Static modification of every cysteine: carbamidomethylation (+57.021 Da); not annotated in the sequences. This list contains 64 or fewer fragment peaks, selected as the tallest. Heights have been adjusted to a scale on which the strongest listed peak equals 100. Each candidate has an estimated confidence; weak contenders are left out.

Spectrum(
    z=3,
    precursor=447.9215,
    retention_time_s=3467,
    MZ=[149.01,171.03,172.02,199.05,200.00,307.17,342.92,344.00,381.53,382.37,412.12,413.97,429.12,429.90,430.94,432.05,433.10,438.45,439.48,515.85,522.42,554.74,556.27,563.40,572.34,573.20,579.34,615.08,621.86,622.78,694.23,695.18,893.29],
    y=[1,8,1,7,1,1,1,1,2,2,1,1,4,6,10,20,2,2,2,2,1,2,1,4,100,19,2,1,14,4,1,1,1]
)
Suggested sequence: VVLHAQDFTIAK
Confidence: 99%
Modified residues: none
Chemical formula: C62H100N16O17
Calculated mass: 1340.7452 Da
Protein: Aminopeptidase (A0A220K8P2)
Order not shown by the fragments: H4-D7, T9-K12
Peak annotations:
171.03	a2
199.05	b2
382.37	b7(2+)
432.05	y4
433.10	y4 M+1
515.85	y9(2+)
572.34	y10(2+)
579.34	y5
621.86	y11(2+)

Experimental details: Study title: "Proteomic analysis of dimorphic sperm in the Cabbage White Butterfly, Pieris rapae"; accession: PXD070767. The sample originates from Pieris rapae rapae. Conditions of this sample: health: wild-caught adult male. Proteins were cut into peptides with trypsin. Spectra from Orbitrap Fusion Lumos, fragmentation method CID. Fragments were measured at unit resolution, so match them within 0.5 m/z.